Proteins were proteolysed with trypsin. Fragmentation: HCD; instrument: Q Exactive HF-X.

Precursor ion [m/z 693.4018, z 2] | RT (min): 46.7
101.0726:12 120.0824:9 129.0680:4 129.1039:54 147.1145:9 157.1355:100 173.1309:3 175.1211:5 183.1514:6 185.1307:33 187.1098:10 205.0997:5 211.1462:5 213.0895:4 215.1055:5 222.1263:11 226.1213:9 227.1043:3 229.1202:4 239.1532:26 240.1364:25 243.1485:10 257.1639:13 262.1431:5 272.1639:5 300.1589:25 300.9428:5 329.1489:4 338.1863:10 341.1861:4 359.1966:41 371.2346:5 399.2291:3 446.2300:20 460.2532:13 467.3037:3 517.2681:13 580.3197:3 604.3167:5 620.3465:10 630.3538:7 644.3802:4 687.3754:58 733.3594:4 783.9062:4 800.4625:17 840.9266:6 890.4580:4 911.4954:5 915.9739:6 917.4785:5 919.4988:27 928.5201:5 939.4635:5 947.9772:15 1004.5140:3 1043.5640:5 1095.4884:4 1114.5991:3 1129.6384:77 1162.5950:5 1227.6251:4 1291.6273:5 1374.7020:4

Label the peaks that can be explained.
y1 (175.1211) | y2 (338.1863) | y4 (580.3197) | y7 (919.4988) | y7(2+) (460.2532) | y9 (1129.6384) | b2 (257.1639) | b4 (467.3037) | y10-18(2+) (620.3465) | b2-18 (239.1532) | b2-17 (240.1364) | Imm-Q (101.0726)

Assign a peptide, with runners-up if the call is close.
KQPLPEILEYR
Estimated probability: 99%
Not ruled out: none found
Likely interfering peptide: AIDVNKFESM(+15.99)QIGLASPDK, 3+, precursor 693.70. Ions: y1 (147.1145) | b2 (185.1307) | y2 (262.1431) | b3 (300.1589) | y3 (359.1966) | b4 (399.2291) | y4 (446.2300) | y5 (517.2681) | y6 (630.3538) | y7 (687.3754) | y8 (800.4625) | b8 (917.4785) | y9 (928.5201) | b9 (1004.5140) | y11 (1162.5950) | y12 (1291.6273)